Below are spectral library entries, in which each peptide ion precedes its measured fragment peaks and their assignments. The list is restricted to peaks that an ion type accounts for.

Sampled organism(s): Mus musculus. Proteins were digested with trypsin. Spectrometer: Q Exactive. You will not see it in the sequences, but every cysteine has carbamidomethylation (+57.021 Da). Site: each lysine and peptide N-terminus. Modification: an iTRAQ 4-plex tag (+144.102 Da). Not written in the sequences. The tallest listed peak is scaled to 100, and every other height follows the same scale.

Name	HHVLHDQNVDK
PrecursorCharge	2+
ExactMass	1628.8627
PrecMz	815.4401
mz  Relative %  Ion
110.071  30  H immonium
145.109  22  cleaved tag
209.139  15  internal HV-CO
237.135  21  internal HV
244.093  9  internal DQ
251.150  14  internal LH
253.093  17  internal HD
282.168  29  b1+
291.215  100  y1+
350.219  7  internal HVL
366.176  13  internal LHD
391.233  16  a2+
406.242  34  y2+
419.227  53  b2+
490.304  8  a3+
495.194  16  internal HDQN
505.311  17  y3+
518.295  39  b3+
619.352  16  y4+
631.382  17  b4+
729.399  10  y5-H2O+
730.388  30  y5-NH3+
747.412  33  y5+
862.441  34  y6+
883.459  13  b6+
981.478  12  y7-H2O+
999.495  46  y7+
1095.553  7  y8-NH3+
1112.582  38  y8+
1211.657  15  y9+
1348.717  9  y10+
ID confidence: 0.99

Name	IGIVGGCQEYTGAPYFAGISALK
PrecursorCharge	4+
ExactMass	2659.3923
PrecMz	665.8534
mz  Relative %  Ion
101.071  7  Q immonium
102.055  6  E immonium
120.081  47  F immonium
131.082  6  internal TG-CO
133.043  14  C(cam) immonium
136.076  54  Y immonium
145.108  15  cleaved tag
159.076  8  internal TG
230.114  10  internal TGA
233.128  43  internal PY-CO
247.108  6  internal YT-H2O
258.108  11  internal QE
258.193  6  b1+
261.123  33  internal PY
265.118  7  internal YT
276.134  6  internal FAG
289.096  7  internal CQ
291.215  96  y1+
315.215  10  b2+
400.304  23  a3+
404.299  64  y2+
408.191  19  internal PYF
428.299  54  b3+
475.336  38  y3+
479.229  8  internal APYF
527.368  56  b4+
536.250  9  internal PYFAG
544.361  8  y4-H2O+
562.368  100  y4+
584.389  20  b5+
641.411  31  b6+
649.331  7  internal PYFAGI
675.452  11  y5+
732.475  39  y6+
773.444  10  a7+
801.441  20  b7+
803.513  24  y7+
929.502  22  b8+
950.580  14  y8+
1058.543  43  b9+
1210.697  8  y10+
1221.606  6  b10+
1450.710  9  b13+
ID confidence: 0.99

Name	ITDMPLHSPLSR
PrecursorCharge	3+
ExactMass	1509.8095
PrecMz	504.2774
mz  Relative %  Ion
104.053  8  M immonium
110.071  71  H immonium
145.108  19  cleaved tag
158.092  6  y1-NH3+
173.129  5  internal LS-CO
175.119  19  y1+
183.149  10  internal PL-CO
201.123  4  internal LS
211.144  5  internal PL
225.098  14  internal HS
230.198  5  a1+
245.124  6  y2-NH3+
258.193  10  b1+
262.151  4  y2+
298.176  4  internal SPL
339.687  14  y6-H2O++
348.693  8  y6++
375.236  4  y3+
453.760  5  y8++
455.261  9  y4-NH3+
472.289  57  y4+
474.268  100  b3+
541.311  6  y5-H2O+
559.320  68  y5+
577.314  9  a4+
605.309  67  b4+
678.366  10  y6-H2O+
696.379  40  y6+
702.361  18  b5+
787.452  4  a6+
809.462  9  y7+
815.445  15  b6+
906.516  8  y8+
ID confidence: 0.99